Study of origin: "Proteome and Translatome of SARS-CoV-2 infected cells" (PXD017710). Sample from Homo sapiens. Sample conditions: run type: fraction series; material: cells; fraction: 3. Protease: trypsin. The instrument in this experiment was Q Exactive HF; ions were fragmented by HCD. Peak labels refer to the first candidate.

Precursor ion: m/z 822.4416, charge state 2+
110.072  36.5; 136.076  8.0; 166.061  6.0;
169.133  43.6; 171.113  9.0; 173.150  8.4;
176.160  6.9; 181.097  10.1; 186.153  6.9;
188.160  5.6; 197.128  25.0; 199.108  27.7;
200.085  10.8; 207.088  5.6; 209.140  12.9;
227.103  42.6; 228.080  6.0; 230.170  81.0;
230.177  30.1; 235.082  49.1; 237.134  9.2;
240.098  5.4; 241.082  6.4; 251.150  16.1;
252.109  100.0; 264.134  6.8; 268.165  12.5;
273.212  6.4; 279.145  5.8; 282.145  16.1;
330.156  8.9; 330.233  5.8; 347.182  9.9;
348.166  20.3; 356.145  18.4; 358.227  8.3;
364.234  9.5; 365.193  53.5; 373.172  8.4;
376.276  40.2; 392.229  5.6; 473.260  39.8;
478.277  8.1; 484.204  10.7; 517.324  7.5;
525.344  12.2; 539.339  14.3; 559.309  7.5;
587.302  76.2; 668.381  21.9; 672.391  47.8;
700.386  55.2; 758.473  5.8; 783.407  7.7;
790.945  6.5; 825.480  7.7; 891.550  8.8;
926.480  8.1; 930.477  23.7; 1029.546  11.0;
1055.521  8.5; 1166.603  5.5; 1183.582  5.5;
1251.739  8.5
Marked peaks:
mz,ion
110.072,immonium H
136.076,immonium Y
230.170,intact tag
235.082,b2-NH3+
252.109,b2+
347.182,b3-H2O+
348.166,b3-NH3+
364.234,int(HLL)
365.193,b3+
376.276,y1+
478.277,b4+
539.339,y2+
668.381,y3+
783.407,y4+
930.477,y5+
1029.546,y6+
1166.603,y7+
Candidate: NHLLHVFDEYK(tmt) - 0.99
PTMs: a TMT 6/10/11-plex tag on K11
Calculated monoisotopic mass: 1642.8670 Da
Bonds covered: 9 of 10
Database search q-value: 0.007
Protein's organism: Homo sapiens
Precursor neutral mass: 1642.869 Da